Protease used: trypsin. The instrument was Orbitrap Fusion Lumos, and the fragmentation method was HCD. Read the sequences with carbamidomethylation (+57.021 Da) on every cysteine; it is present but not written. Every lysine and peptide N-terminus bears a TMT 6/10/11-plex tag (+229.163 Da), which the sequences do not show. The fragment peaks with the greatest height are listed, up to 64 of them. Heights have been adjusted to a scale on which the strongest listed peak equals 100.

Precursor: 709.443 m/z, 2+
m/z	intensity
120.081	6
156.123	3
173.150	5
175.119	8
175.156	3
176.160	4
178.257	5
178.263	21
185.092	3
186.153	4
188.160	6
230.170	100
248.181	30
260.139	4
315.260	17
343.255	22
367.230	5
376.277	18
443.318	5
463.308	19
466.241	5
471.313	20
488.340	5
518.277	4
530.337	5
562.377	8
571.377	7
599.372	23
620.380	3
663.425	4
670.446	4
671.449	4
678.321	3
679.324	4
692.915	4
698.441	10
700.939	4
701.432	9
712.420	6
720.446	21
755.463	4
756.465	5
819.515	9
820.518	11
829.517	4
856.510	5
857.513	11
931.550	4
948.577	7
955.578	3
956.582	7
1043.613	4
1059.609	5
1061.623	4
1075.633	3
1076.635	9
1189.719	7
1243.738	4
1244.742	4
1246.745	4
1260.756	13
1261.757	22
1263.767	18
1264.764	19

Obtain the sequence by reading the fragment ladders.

Neutral mass 1416.871 Da (precursor m/z 709.443, 2+).

y ladder, read from the C-terminal end, beginning with water plus a proton (19.018):
y1 376.277: +357.259 = K(+229.16)
y2 463.308: +87.031 = S
y3 562.377: +99.069 = V
y4 663.425: +101.048 = T
y5 720.446: +57.021 = G
y6 819.515: +99.069 = V
y8 1075.633: +256.118 = a gap consistent with Q + Q
Remaining mass between the last y ion and MH+: 342.25 = L/I with the terminal +229.16

b series, N-terminal residue first, counted from a proton (1.007):
b1 343.255: +342.248 = L/I with the terminal +229.16
b2 471.313: +128.058 = Q
b3 599.372: +128.059 = Q
b4 698.441: +99.069 = V
b5 755.463: +57.022 = G
b6 856.510: +101.047 = T
b7 955.578: +99.068 = V
Gap between the last b ion and the whole peptide (MH+, less water): 444.29 = perhaps K(+229.16) + S (order unknown)

The peptide in the match is LQQVGTVSK, at 1416.871 Da by calculation. Caveat: nothing in these steps tells L from I.

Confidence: secure
Peak assignments: {"230.17": "cleaved tag", "599.37": "b3", "343.26": "b1", "720.45": "y5", "471.31": "b2", "463.31": "y2", "376.28": "y1", "315.26": "a1", "698.44": "b4", "819.52": "y6", "562.38": "y3", "571.38": "a3", "856.51": "b6", "443.32": "a2", "755.46": "b5", "670.45": "a4", "663.43": "y4", "1075.63": "y8", "955.58": "b7"}